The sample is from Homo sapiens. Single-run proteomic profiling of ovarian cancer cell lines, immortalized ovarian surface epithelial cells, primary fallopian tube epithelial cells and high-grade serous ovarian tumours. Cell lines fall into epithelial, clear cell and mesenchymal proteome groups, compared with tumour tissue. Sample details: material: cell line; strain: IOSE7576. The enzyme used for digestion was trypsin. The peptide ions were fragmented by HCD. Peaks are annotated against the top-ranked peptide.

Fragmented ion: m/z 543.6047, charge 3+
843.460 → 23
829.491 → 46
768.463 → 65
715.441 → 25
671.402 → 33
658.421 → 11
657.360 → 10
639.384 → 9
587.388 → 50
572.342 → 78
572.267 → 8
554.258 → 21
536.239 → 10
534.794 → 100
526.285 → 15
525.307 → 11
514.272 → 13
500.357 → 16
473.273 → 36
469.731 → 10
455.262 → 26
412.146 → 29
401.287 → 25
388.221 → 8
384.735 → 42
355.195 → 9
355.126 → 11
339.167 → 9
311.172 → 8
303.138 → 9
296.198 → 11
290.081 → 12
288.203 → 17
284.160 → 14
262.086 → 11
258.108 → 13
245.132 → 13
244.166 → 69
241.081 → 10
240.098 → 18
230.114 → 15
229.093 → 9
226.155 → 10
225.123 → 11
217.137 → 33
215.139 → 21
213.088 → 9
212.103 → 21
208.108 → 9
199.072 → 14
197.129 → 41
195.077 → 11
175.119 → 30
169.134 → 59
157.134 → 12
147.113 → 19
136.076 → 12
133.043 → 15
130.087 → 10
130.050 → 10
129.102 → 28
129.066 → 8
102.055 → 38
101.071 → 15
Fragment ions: 147.113: y1 +K; 244.166: y2 +P; 473.273: y4 +TQ; 572.342: y5 +V; 671.402: y6 +V; 768.463: y7 +P; 384.735: y7^2; 572.267: b5; 129.102: y1-H2O; 130.087: y1-NH3; 226.155: y2-H2O; 355.195: y3-NH3; 455.262: y4-H2O; 225.123: b2-H2O; 339.167: b3-H2O; 554.258: b5-H2O; 102.055: a1; 215.139: a2; 296.198: int. PVV; 525.307: int. PVVTQ; 101.071: immonium Q; 133.043: immonium C(cam)
Rank 1: ELNNTC[+57.0215]EPVVTQPK - 0.99
Chemical formula: C68H113N19O25S; Calculated mass: 1627.7876 Da; Error: +2.9 ppm; Explained intensity: 41%; Cleavages seen: 7 of 13; Organism: Homo sapiens; Precursor neutral mass: 1627.792 Da